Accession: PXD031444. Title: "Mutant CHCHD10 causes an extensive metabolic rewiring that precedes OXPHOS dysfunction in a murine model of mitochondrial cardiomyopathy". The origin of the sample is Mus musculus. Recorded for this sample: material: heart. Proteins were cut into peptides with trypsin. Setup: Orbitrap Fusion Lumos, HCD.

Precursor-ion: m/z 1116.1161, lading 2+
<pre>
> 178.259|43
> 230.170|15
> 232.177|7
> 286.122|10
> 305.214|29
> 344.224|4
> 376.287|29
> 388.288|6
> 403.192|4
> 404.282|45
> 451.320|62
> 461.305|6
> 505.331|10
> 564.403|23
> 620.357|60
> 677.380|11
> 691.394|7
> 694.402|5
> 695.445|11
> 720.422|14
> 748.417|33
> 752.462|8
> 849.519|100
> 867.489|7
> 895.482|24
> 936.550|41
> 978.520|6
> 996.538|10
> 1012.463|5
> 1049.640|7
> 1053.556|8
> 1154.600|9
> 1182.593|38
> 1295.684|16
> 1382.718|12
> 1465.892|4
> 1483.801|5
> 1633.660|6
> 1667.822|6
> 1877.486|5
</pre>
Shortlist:
  [TMTpro]-VTN[Deamidated]GAFTGEISPGMIK[TMTpro] (99%)
Chemical formula: C87[13C]14H165N19[15N]4O30S
Calculated monoisotopic mass: 2230.2165 Da
Error: +0.5 ppm
Cleavages seen: 15 of 15
Organism: Mus musculus
Measured neutral mass: 2230.218 Da
Order taken from the database: none
Assignments: 849.519 = y5, 451.320 = y1, 620.357 = b3, 404.282 = b1, 936.550 = y6, 1182.593 = b9, 748.417 = b5, 376.287 = a1, 305.214 = whole tag, 895.482 = b6, 564.403 = y2, 1295.684 = b10, 720.422 = a5, 1382.718 = b11, 677.380 = b4, 695.445 = y3, 996.538 = b7, 505.331 = b2, 286.122 = PGM internal, 1154.600 = a9, 752.462 = y4, 1053.556 = b8, 1049.640 = y7, 867.489 = a6, 1667.822 = b14, 978.520 = b7-H2O, 1483.801 = y11